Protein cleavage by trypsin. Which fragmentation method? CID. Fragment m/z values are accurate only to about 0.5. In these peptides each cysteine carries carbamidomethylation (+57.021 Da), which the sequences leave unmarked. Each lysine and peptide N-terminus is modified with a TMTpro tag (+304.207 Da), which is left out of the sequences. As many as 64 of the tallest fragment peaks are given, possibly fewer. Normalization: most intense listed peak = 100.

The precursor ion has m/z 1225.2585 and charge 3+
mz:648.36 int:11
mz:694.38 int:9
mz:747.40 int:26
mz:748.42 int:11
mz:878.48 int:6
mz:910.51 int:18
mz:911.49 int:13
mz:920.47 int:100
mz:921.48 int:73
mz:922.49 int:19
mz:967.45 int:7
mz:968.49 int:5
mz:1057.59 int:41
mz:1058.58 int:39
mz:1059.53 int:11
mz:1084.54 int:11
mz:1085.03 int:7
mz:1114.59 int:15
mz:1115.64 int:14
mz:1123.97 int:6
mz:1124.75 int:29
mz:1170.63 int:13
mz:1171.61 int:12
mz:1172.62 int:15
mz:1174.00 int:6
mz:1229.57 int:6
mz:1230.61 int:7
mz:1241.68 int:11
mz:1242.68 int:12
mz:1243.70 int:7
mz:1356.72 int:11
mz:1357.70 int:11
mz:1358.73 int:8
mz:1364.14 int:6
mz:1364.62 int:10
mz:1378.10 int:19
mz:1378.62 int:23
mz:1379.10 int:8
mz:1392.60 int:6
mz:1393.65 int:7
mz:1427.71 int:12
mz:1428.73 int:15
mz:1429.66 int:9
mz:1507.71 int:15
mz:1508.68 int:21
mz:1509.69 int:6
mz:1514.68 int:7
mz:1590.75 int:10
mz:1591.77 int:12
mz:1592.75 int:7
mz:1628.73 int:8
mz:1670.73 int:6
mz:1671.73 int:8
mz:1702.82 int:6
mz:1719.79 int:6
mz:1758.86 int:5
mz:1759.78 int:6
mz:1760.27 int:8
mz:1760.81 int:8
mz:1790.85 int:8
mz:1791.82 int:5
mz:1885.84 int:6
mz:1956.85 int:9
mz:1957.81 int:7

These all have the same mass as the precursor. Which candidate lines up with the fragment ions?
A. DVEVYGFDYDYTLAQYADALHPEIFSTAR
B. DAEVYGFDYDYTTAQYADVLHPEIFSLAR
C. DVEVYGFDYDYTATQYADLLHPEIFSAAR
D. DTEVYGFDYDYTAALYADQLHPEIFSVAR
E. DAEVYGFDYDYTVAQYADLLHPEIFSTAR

A
b and y ions that find a matching peak: 19 for A, 3 for B, 10 for C, 4 for D and 8 for E.

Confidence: near certain
Interpreted peaks:
  648.36 b3
  694.38 y6
  747.40 b4
  748.42 b4+i
  910.51 b5
  911.49 b5+i
  920.47 y8
  921.48 y8+i
  967.45 b6
  968.49 b6+i
  1057.59 y9
  1084.54 y19(2+)
  1114.59 b7
  1123.97 b16(2+)
  1170.63 y10
  1171.61 y10+i
  1229.57 b8
  1241.68 y11
  1356.72 y12
  1357.70 y12+i
  1378.10 b21(2+)
  1392.60 b9
  1427.71 y13
  1507.71 b10
  1590.75 y14
  1591.77 y14+i
  1670.73 b11